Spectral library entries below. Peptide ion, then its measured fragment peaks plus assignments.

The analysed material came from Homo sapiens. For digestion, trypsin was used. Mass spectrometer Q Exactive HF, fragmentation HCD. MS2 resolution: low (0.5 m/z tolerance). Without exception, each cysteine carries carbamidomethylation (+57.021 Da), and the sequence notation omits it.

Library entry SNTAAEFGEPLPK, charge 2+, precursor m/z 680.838
129.1: 25 (y1-H2O)
136.1: 22
147.2: 22 (y1)
157.0: 19
173.2: 12
183.2: 24
185.1: 19 (b2-NH3)
187.1: 12
201.1: 17
202.1: 47 (b2)
211.2: 16
213.2: 16
226.2: 26 (y2-H2O)
233.2: 16
240.1: 19
241.1: 15
244.1: 100 (y2)
272.2: 14
284.2: 13
285.1: 50 (b3-H2O)
303.1: 24 (b3)
318.2: 13
334.2: 12
338.2: 13
356.3: 15 (b4-H2O)
454.3: 66 (y4)
516.3: 12
544.3: 16
548.8: 14
567.1: 18
616.3: 16
640.5: 28 (y6)
652.4: 12
673.4: 13
674.4: 15
787.5: 31 (y7)
916.4: 30 (y8)
987.5: 42 (y9)
1058.5: 19 (y10)
1159.7: 16 (y11)
Confidence in the match: very high, 99%

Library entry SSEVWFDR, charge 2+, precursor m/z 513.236
129.2: 17
130.1: 9
146.0: 10
147.1: 24 (a2)
157.0: 23 (b2-H2O)
159.1: 15 (imm. W)
174.1: 9
175.1: 49 (y1 or b2)
183.1: 8
185.2: 8
187.1: 7
197.2: 8
199.1: 9
201.2: 9
217.1: 7
258.1: 8
286.1: 51 (b3-H2O)
290.1: 9 (y2)
303.4: 17 (y4-H2O++)
304.1: 20 (b3)
402.8: 7
411.4: 14
416.1: 13
420.3: 14 (y3-NH3)
437.2: 34 (y3)
480.1: 12
495.1: 7
545.3: 16
589.3: 7 (b5)
606.3: 7 (y4-NH3)
609.3: 14
623.3: 100 (y4)
624.2: 13 (y4 M+1)
658.3: 9
722.4: 60 (y5)
723.3: 10 (y5 M+1)
787.4: 7
812.4: 11
833.4: 10 (b7-H2O or y6-H2O)
851.4: 34 (y6)
Confidence in the match: very high, 99%

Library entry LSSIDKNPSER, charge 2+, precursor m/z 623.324
129.1: 21
136.1: 29
173.1: 32 (a2)
175.1: 100 (y1)
201.2: 20 (b2)
223.2: 58
229.1: 30
237.1: 20
244.2: 22
251.2: 46
252.2: 22
270.2: 47 (b3-H2O)
304.2: 18 (y2)
336.2: 16
360.1: 36
365.4: 17
392.1: 50
423.2: 16 (y7++)
449.2: 16
461.3: 21
476.3: 16
488.2: 70 (y4)
493.1: 17
523.4: 38 (y9++)
524.2: 23
559.3: 28
566.8: 36 (y10++)
579.4: 40
602.3: 63 (y5)
605.3: 59
606.3: 54
730.4: 60 (y6)
731.4: 16 (y6 M+1)
845.4: 70 (y7)
846.4: 25 (y7 M+1)
930.4: 47
931.5: 27
958.5: 20 (y8)
1043.6: 16
1045.5: 33 (y9)
Confidence in the match: very high, 99%

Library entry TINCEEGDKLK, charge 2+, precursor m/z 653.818
129.0: 16 (y1-H2O)
130.1: 6
132.2: 5
143.1: 4
147.1: 9 (y1)
175.1: 5
187.2: 100 (a2)
188.1: 10
215.2: 11 (b2)
226.2: 6
249.2: 4
260.2: 6 (y2)
275.1: 11
329.2: 4 (b3)
388.3: 12 (y3)
392.3: 4
404.1: 4
412.3: 4
413.2: 4
414.3: 4
449.4: 4
489.6: 4 (y8++)
525.2: 5
546.6: 4
547.4: 5
560.3: 11 (y5)
636.3: 5
637.3: 4
671.5: 6 (y6-H2O)
689.4: 7 (y6)
690.4: 4 (y6 M+1)
800.4: 4 (y7-H2O)
818.5: 8 (y7)
918.4: 5
946.4: 6
978.5: 10 (y8)
1075.5: 7 (y9-NH3)
1076.4: 4 (y9-NH3 M+1)
1092.5: 21 (y9)
1093.6: 19 (y9 M+1)
Confidence in the match: very high, 99%